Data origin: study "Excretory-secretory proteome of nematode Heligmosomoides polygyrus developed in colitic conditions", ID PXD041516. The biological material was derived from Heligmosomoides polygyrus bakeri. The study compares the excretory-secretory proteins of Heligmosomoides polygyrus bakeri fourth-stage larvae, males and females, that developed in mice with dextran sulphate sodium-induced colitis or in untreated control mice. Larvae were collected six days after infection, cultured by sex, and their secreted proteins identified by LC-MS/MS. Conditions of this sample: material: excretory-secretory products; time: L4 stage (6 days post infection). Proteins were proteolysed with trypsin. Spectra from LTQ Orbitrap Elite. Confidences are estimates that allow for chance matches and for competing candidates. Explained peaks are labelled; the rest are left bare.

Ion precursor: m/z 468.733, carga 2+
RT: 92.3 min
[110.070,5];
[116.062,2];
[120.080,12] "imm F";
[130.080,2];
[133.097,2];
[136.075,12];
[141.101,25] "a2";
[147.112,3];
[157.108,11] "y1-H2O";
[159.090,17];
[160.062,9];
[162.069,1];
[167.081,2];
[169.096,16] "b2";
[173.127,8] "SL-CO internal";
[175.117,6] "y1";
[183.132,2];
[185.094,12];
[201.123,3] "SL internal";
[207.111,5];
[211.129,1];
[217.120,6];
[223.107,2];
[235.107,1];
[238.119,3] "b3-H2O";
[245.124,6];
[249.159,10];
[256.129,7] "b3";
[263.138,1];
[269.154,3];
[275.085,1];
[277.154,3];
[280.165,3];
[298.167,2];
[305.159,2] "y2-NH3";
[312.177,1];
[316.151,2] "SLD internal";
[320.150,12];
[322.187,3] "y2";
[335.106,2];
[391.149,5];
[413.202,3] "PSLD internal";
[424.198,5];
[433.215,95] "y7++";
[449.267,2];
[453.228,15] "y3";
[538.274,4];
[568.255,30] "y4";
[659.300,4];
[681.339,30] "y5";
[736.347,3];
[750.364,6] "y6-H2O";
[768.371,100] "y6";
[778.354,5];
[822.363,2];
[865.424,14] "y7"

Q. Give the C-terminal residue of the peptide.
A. Arginine, symbol R.

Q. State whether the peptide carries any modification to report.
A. No, there is none to report.

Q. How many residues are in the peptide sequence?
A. Length: 8 residues.

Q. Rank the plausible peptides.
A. APSLDMFR, confident, 99%